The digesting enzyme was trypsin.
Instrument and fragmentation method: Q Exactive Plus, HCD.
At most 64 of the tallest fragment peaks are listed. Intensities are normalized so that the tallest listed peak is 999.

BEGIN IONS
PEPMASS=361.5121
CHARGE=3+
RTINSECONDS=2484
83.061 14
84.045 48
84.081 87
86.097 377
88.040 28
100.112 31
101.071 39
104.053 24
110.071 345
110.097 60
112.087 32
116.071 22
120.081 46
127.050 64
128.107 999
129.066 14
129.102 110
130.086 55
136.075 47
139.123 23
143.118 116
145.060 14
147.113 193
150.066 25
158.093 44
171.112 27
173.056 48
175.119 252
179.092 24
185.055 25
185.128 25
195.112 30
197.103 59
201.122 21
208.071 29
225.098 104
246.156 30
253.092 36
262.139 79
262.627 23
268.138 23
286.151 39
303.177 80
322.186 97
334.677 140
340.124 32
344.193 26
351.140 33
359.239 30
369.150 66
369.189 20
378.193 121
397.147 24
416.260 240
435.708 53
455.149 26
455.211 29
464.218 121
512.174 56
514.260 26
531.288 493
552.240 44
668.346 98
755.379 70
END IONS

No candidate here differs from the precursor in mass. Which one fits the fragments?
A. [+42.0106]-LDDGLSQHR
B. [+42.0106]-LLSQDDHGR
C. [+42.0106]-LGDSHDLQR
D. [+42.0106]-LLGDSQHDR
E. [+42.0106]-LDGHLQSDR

[+42.0106]-LGDSHDLQR, candidate C. Matched ions (b and y): 2 for A, 2 for B, 11 for C, 2 for D and 4 for E.

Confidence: 90%
Labelled peaks: [(128.107, "a1"), (531.288, "y4"), (86.097, "imm L/I"), (110.071, "imm H"), (175.119, "y1"), (416.260, "y3"), (334.677, "y5 2+"), (378.193, "y6 2+"), (464.218, "y8 2+"), (225.098, "internal-SH"), (668.346, "y5"), (303.177, "y2"), (755.379, "y6"), (197.103, "internal-SH-CO"), (435.708, "y7 2+"), (84.045, "imm Q-NH3"), (173.056, "internal-GD"), (552.240, "b5"), (158.093, "y1-NH3"), (286.151, "y2-NH3"), (101.071, "imm Q"), (253.092, "internal-HD"), (112.087, "imm R-NH3"), (340.124, "internal-DSH"), (195.112, "b2-H2O"), (455.211, "y8-H2O 2+"), (88.040, "imm D"), (514.260, "y4-NH3"), (455.149, "internal-DSHD"), (185.128, "a2"), (397.147, "internal-GDSH"), (369.189, "y6-H2O 2+"), (145.060, "internal-GD-CO")]